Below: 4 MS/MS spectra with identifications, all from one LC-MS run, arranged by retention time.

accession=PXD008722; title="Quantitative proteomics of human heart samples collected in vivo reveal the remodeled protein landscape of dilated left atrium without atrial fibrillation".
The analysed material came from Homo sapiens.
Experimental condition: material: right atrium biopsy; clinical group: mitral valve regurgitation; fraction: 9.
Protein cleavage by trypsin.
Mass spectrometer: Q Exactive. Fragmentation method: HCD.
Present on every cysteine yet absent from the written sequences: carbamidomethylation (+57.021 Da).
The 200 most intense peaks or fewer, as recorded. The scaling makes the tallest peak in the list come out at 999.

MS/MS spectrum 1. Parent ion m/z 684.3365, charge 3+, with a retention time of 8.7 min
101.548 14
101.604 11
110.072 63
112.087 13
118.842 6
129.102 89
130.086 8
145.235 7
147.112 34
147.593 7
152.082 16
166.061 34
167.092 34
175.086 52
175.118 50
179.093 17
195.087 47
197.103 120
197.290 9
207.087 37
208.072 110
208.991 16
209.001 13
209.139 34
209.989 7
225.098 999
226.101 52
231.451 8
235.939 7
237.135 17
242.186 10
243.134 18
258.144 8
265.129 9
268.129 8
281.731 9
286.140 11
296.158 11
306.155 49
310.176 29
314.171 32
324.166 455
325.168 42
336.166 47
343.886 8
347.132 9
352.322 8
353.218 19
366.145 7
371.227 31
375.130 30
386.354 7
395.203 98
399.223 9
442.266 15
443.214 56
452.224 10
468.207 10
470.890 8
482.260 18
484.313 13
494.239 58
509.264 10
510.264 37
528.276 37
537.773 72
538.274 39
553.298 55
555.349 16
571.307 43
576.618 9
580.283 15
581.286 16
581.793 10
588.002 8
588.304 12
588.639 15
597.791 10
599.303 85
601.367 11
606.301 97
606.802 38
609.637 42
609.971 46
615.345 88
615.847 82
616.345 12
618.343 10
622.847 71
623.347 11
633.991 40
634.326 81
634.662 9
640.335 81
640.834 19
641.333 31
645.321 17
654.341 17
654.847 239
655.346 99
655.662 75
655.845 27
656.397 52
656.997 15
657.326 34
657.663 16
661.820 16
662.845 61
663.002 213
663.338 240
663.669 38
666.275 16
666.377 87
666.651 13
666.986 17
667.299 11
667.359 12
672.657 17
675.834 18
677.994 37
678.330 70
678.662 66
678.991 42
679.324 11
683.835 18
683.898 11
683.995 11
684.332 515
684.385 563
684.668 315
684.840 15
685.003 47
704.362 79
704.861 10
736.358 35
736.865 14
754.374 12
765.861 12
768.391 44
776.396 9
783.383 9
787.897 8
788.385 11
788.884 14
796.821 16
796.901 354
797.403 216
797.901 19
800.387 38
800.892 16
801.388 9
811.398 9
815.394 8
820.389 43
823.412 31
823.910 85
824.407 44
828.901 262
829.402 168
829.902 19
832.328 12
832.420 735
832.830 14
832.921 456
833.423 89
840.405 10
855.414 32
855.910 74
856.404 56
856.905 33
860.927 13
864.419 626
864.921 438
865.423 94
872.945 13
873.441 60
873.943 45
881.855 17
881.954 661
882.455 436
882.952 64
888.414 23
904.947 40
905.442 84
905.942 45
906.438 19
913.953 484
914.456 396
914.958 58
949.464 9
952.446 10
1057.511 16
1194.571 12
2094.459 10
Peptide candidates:
1. SHVAGQM[+15.9949]LHGGGSRLNSGNR (good)
Monoisotopic mass: 2049.9875 Da | Share of listed intensity explained: 73% | Cleavages seen: 10 of 19 | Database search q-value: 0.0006 | Protein's organism: Homo sapiens | Neutral mass: 2049.988 Da
Labelled peaks:
110.072: imm. H
112.087: imm. R-NH3
167.092: internal HG-CO
175.118: y1
195.087: internal HG
197.103: a2
207.087: b2-H2O
209.139: internal HV-CO
225.098: b2
226.101: b2 isotope
237.135: internal HV
265.129: y5-H2O++
306.155: b3-H2O
324.166: b3
325.168: b3 isotope
395.203: b4
452.224: b5
509.264: y10++
537.773: y11++
538.274: y11++ isotope
576.618: y17+++
580.283: b6
597.791: y12-NH3++
606.301: y12++
606.802: y12++ isotope
609.637: y18+++
609.971: y18+++ isotope
662.845: y13++
663.002: prec-CH4SO+++
663.338: prec-CH4SO+++ isotope
663.669: prec-CH4SO+++ 2nd isotope
678.330: prec-H2O+++
678.662: prec-H2O+++ isotope
678.991: prec-H2O+++ 2nd isotope
679.324: prec-H2O+++ 3rd isotope
684.332: prec+++
684.668: prec+++ isotope
685.003: prec+++ 2nd isotope
704.362: y14-CH4SO++
704.861: y14-CH4SO++ isotope
736.358: y14++
736.865: y14++ isotope
768.391: y15-CH4SO++
796.901: y16-CH4SO++
797.403: y16-CH4SO++ isotope
797.901: y16-CH4SO++ 2nd isotope
800.387: y15++
800.892: y15++ isotope
801.388: y15++ 2nd isotope
820.389: y16-NH3++
828.901: y16++
829.402: y16++ isotope
829.902: y16++ 2nd isotope
832.420: y17-CH4SO++
832.921: y17-CH4SO++ isotope
833.423: y17-CH4SO++ 2nd isotope
840.405: b8
855.414: y17-H2O++
855.910: y17-NH3++
856.404: y17-NH3++ isotope
856.905: y17-NH3++ 2nd isotope
864.419: y17++
864.921: y17++ isotope
865.423: y17++ 2nd isotope
881.954: y18-CH4SO++
882.455: y18-CH4SO++ isotope
882.952: y18-CH4SO++ 2nd isotope
904.947: y18-H2O++
905.442: y18-NH3++
905.942: y18-NH3++ isotope
906.438: y18-NH3++ 2nd isotope
913.953: y18++
914.456: y18++ isotope
914.958: y18++ 2nd isotope
1057.511: y11-NH3
1194.571: y12-NH3

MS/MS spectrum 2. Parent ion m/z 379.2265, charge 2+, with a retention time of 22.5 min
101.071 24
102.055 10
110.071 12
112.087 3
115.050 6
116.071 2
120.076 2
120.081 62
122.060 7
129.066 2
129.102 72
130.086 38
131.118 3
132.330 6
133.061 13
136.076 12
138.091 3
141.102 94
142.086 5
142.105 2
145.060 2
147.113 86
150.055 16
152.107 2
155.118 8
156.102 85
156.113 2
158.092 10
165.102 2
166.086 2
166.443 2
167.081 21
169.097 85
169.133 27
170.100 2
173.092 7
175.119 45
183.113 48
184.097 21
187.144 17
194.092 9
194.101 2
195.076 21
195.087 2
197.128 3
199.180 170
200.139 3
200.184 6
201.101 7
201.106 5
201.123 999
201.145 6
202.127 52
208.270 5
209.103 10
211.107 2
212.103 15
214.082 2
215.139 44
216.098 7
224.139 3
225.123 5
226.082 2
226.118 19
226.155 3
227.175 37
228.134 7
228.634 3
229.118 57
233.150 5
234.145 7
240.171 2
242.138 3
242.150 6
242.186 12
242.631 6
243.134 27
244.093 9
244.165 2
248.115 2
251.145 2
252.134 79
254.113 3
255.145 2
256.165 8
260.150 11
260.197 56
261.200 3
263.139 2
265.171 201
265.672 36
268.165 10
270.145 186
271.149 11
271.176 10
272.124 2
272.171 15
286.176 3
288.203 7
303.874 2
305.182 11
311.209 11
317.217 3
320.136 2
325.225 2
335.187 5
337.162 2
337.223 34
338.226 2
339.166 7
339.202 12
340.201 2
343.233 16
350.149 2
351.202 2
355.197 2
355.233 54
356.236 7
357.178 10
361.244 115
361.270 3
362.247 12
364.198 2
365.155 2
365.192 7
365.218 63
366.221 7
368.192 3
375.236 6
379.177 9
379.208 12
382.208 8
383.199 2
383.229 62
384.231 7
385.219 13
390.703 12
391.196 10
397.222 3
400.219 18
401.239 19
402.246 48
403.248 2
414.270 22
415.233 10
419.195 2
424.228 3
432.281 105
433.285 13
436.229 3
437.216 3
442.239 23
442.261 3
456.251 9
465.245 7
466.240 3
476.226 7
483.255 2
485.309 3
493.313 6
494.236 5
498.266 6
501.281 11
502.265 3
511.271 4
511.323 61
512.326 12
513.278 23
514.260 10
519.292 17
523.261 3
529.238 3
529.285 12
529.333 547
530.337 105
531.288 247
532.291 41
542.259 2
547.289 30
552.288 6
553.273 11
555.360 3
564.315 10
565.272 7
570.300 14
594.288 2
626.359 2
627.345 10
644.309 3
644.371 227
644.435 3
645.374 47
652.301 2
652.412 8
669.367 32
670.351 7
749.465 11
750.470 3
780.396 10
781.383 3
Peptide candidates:
1. DIPATLK (good)
Monoisotopic mass: 756.4382 Da | Share of listed intensity explained: 59% | Cleavages seen: 5 of 6 | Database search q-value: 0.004 | Protein's organism: Homo sapiens | Neutral mass: 756.438 Da
Labelled peaks:
129.102: y1-H2O
130.086: y1-NH3
141.102: internal PA-CO
142.105: internal PA-CO isotope
147.113: y1
169.097: internal PA
170.100: internal PA isotope
173.092: internal AT
187.144: internal TL-CO
197.128: internal TL-H2O
201.123: a2
202.127: a2 isotope
211.107: b2-H2O
215.139: internal TL
229.118: b2
242.186: y2-H2O
252.134: internal PAT-H2O
256.165: y5-H2O++
260.197: y2
261.200: y2 isotope
265.171: y5++
265.672: y5++ isotope
268.165: internal ATL-H2O
270.145: internal PAT
271.149: internal PAT isotope
286.176: internal ATL
343.233: y3-H2O
361.244: y3
362.247: y3 isotope
383.229: internal IPAT
384.231: internal IPAT isotope
414.270: y4-H2O
432.281: y4
433.285: y4 isotope
511.323: y5-H2O
512.326: y5-H2O isotope
529.333: y5
530.337: y5 isotope

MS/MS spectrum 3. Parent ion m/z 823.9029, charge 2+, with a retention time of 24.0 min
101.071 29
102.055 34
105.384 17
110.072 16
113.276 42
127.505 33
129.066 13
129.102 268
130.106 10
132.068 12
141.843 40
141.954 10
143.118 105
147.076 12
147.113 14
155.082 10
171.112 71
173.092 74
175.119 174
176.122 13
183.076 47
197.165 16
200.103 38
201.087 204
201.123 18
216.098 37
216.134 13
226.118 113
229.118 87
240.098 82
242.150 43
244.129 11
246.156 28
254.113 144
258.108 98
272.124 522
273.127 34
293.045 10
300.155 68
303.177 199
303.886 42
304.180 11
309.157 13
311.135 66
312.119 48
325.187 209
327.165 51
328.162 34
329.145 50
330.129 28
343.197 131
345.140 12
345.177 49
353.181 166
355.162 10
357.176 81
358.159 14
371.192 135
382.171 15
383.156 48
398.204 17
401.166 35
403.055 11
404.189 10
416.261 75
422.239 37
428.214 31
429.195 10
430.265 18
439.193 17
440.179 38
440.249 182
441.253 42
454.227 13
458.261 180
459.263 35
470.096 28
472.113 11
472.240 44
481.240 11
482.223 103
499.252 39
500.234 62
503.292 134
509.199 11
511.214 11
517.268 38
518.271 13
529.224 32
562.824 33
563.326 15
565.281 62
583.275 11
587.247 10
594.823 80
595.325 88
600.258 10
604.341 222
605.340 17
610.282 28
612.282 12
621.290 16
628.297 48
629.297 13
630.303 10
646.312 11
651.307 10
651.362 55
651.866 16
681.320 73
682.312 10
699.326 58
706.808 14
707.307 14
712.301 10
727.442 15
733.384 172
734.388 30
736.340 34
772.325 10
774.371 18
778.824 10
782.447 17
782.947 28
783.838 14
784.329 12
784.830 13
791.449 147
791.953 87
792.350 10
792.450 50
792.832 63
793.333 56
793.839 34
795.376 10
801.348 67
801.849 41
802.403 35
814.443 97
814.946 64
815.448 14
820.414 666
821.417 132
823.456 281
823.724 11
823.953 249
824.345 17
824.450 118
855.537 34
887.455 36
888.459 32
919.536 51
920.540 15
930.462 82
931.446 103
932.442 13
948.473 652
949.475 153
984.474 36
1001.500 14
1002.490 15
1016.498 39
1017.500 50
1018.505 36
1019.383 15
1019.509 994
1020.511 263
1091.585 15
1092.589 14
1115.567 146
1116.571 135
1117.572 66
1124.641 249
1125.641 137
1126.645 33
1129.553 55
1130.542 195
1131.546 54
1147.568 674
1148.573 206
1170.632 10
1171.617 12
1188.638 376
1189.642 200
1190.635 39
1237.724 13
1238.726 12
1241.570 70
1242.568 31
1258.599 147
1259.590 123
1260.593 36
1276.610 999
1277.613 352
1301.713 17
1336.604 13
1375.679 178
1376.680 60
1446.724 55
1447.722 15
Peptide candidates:
1. EAAVEQAQSETSLGAR (firm)
Monoisotopic mass: 1645.7907 Da | Share of listed intensity explained: 62% | Cleavages seen: 14 of 15 | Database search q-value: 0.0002 | Protein's organism: Homo sapiens | Neutral mass: 1645.791 Da
Labelled peaks:
101.071: imm. Q
102.055: a1
129.066: internal GA
143.118: internal AV-CO
171.112: internal AV
173.092: a2
175.119: y1
176.122: y1 isotope
183.076: b2-H2O
200.103: internal QA
201.087: b2
201.123: internal SL
216.098: internal QS
229.118: internal VE
240.098: internal EQ-H2O
242.150: internal AAV
244.129: a3
246.156: y2
254.113: b3-H2O
258.108: internal EQ
272.124: b3
273.127: b3 isotope
300.155: internal AVE
303.177: y3
304.180: y3 isotope
311.135: internal EQA-H2O
328.162: internal QAQ
329.145: internal EQA
343.197: a4
345.140: internal QSE
353.181: b4-H2O
357.176: internal VEQ
371.192: b4
416.261: y4
428.214: internal AVEQ
472.240: a5
482.223: b5-H2O
500.234: b5
503.292: y5
565.281: y11-H2O++
604.341: y6
605.340: y6 isotope
610.282: b6-H2O
628.297: b6
629.297: b6 isotope
630.303: b6 2nd isotope
681.320: b7-H2O
699.326: b7
733.384: y7
734.388: y7 isotope
802.403: y8-H2O
820.414: y8
821.417: y8 isotope
930.462: y9-H2O
931.446: y9-NH3
932.442: y9-NH3 isotope
948.473: y9
949.475: y9 isotope
1001.500: y10-H2O
1002.490: y10-NH3
1019.509: y10
1020.511: y10 isotope
1129.553: y11-H2O
1130.542: y11-NH3
1131.546: y11-NH3 isotope
1147.568: y11
1148.573: y11 isotope
1258.599: y12-H2O
1276.610: y12
1277.613: y12 isotope
1375.679: y13
1376.680: y13 isotope
1446.724: y14
1447.722: y14 isotope

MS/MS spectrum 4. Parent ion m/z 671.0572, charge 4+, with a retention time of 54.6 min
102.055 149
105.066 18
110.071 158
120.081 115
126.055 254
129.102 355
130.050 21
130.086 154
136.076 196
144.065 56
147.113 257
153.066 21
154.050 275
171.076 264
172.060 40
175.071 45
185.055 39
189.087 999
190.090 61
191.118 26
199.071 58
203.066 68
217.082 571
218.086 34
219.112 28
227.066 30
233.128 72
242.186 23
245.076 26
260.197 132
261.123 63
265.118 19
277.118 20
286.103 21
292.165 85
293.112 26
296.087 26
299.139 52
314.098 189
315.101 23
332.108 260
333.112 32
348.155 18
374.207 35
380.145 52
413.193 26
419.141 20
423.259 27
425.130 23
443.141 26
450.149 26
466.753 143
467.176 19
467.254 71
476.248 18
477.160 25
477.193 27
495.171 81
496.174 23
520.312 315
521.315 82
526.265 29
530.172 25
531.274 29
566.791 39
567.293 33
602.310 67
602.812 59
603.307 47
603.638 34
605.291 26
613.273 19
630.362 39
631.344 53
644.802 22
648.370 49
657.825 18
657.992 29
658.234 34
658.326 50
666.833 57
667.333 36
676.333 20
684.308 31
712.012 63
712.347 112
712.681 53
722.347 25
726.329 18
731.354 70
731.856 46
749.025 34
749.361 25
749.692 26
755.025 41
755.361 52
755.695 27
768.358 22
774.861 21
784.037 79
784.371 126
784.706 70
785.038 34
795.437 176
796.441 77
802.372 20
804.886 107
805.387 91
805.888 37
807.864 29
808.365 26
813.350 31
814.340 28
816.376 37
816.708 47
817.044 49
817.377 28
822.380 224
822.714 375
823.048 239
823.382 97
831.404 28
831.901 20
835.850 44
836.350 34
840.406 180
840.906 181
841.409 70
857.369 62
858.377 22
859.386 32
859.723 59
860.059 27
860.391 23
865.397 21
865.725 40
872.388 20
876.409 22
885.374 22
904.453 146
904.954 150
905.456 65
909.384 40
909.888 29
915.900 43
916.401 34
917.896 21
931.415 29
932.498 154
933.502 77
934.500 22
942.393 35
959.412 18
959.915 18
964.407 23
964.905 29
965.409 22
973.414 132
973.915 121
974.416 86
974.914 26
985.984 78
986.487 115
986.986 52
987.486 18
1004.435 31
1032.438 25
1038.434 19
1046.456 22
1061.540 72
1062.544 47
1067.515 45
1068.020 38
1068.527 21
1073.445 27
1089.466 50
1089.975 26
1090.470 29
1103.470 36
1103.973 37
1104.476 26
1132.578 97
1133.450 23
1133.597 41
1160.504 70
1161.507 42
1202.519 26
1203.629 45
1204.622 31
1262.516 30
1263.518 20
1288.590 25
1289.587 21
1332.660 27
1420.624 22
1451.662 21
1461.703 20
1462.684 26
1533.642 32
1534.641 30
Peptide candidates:
1. SEDSEYYKAFEEAAEHFQPYIK (firm)
Monoisotopic mass: 2680.1969 Da | Share of listed intensity explained: 72% | Cleavages seen: 21 of 21 | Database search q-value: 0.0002 | Protein's organism: Homo sapiens | Neutral mass: 2680.200 Da
Labelled peaks:
102.055: imm. E
110.071: imm. H
120.081: imm. F
129.102: y1-H2O
130.086: y1-NH3
136.076: imm. Y
147.113: y1
175.071: internal DS-CO
185.055: internal DS-H2O
189.087: a2
190.090: a2 isotope
191.118: internal AF-CO
199.071: b2-H2O
203.066: internal DS
217.082: b2
218.086: b2 isotope
219.112: internal AF
227.066: internal ED-H2O
233.128: internal PY-CO
242.186: y2-H2O
245.076: internal ED
260.197: y2
261.123: internal PY
265.118: internal EY-CO
277.118: internal FE
292.165: internal YK
293.112: internal EY
314.098: b3-H2O
315.101: b3-H2O isotope
332.108: b3
333.112: b3 isotope
348.155: internal AFE
374.207: internal PYI
380.145: internal SEY
413.193: internal HFQ
419.141: b4
423.259: y3
466.753: y7++
467.254: y7++ isotope
476.248: internal KAFE
495.171: internal DSEY
496.174: internal DSEY isotope
520.312: y4
521.315: y4 isotope
526.265: internal YYKA
530.172: b5-H2O
531.274: y8++
566.791: y9++
567.293: y9++ isotope
602.310: y10++
602.812: y10++ isotope
631.344: y5-NH3
648.370: y5
657.825: y11-H2O++
666.833: y11++
667.333: y11++ isotope
712.012: y17+++
712.347: y17+++ isotope
712.681: y17+++ 2nd isotope
722.347: y12-H2O++
731.354: y12++
731.856: y12++ isotope
755.025: y18+++
755.361: y18+++ isotope
755.695: y18+++ 2nd isotope
784.037: y19+++
784.371: y19+++ isotope
784.706: y19+++ 2nd isotope
785.038: y19+++ 3rd isotope
795.437: y6
796.441: y6 isotope
804.886: y13++
805.387: y13++ isotope
805.888: y13++ 2nd isotope
822.380: y20+++
822.714: y20+++ isotope
823.048: y20+++ 2nd isotope
823.382: y20+++ 3rd isotope
831.404: y14-H2O++
831.901: y14-H2O++ isotope
840.406: y14++
840.906: y14++ isotope
841.409: y14++ 2nd isotope
865.397: y21+++
865.725: y21+++ isotope
904.453: y15++
904.954: y15++ isotope
905.456: y15++ 2nd isotope
932.498: y7
933.502: y7 isotope
934.500: y7 2nd isotope
985.984: y16++
986.487: y16++ isotope
986.986: y16++ 2nd isotope
987.486: y16++ 3rd isotope
1061.540: y8
1062.544: y8 isotope
1067.515: y17++
1068.020: y17++ isotope
1068.527: y17++ 2nd isotope
1073.445: b9
1132.578: y9
1288.590: y21-H2O++
1332.660: y11
1461.703: y12